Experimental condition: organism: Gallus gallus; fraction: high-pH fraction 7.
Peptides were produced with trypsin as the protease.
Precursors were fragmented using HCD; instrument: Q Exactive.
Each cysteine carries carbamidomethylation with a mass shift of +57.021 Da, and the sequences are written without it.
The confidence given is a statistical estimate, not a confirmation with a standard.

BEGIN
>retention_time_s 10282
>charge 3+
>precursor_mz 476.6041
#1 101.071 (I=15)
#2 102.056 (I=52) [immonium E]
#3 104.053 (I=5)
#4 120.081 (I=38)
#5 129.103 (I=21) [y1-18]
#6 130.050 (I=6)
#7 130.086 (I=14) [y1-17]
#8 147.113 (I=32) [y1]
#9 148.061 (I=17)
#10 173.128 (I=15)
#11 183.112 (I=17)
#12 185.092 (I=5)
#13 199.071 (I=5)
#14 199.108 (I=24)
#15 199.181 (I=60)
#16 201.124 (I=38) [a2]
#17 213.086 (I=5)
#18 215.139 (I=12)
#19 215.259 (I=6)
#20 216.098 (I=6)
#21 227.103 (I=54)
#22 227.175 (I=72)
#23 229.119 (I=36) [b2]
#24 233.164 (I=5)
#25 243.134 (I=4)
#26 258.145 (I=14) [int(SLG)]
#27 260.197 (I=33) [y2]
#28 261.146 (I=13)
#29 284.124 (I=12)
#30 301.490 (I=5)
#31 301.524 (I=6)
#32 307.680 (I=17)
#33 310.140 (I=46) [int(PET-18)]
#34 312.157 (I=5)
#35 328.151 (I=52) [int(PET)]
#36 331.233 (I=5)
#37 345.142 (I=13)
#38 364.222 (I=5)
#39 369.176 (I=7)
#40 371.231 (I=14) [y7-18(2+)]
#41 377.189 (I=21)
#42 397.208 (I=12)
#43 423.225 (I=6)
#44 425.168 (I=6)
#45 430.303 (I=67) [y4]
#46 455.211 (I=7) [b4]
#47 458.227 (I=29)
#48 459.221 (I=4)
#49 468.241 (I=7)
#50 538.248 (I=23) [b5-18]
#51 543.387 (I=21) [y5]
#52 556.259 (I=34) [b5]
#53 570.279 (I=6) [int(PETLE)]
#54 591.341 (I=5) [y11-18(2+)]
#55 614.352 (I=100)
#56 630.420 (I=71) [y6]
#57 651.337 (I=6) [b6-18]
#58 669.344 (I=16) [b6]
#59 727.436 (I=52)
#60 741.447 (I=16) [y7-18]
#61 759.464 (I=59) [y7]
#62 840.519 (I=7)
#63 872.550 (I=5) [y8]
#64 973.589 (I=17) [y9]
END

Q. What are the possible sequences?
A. LDPETLESLGLIK
Reliability: very high, 99%
Also possible: none

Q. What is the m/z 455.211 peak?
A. It is b4 at m/z 455.211: the first 4 residues (LDPE), charge 1+.

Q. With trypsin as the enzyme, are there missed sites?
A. None were missed.

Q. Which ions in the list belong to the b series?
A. b2, b4, b5 and b6.

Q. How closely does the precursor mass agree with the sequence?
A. The deviation from the calculated m/z of 476.6046 is -1.0 ppm.